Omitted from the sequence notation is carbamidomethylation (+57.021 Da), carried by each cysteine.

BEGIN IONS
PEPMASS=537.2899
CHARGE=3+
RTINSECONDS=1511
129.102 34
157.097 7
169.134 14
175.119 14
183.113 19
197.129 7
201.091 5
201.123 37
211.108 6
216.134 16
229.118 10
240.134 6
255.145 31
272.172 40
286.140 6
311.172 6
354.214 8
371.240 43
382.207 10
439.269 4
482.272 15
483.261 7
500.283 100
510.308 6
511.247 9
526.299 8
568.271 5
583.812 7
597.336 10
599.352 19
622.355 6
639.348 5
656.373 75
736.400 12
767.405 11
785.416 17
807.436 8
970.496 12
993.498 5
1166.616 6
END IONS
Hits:
  EVSKPVGGAEGVEVPR 99%
Chemical formula: C69H116N20O24
Backbone bonds with an ion: 10 of 15
Peaks accounted for: 500.283 is y4; 656.373 is y6; 371.240 is y3; 272.172 is y2; 201.123 is a2; 129.102 is VG-CO internal; 255.145 is y2-NH3; 599.352 is y5; 785.416 is y7; 216.134 is SK internal; 482.272 is y4-H2O; 175.119 is y1; 169.134 is PV-CO internal; 970.496 is y10; 736.400 is b8-H2O; 767.405 is y7-H2O; 382.207 is PVGGA internal; 229.118 is b2; 807.436 is b9-H2O; 354.214 is y3-NH3; 197.129 is PV internal; 583.812 is y12++; 483.261 is y4-NH3; 157.097 is VG internal; 311.172 is PVGG internal; 286.140 is EGV internal; 211.108 is b2-H2O; 1166.616 is y12; 622.355 is b6-H2O; 993.498 is b11-H2O; 639.348 is y6-NH3

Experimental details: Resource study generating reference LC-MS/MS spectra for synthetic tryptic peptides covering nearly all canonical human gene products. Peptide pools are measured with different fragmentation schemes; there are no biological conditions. Conditions of this sample: run type: standard. Note that fragmentation was by HCD. No biological sample was used; the peptides were synthesised.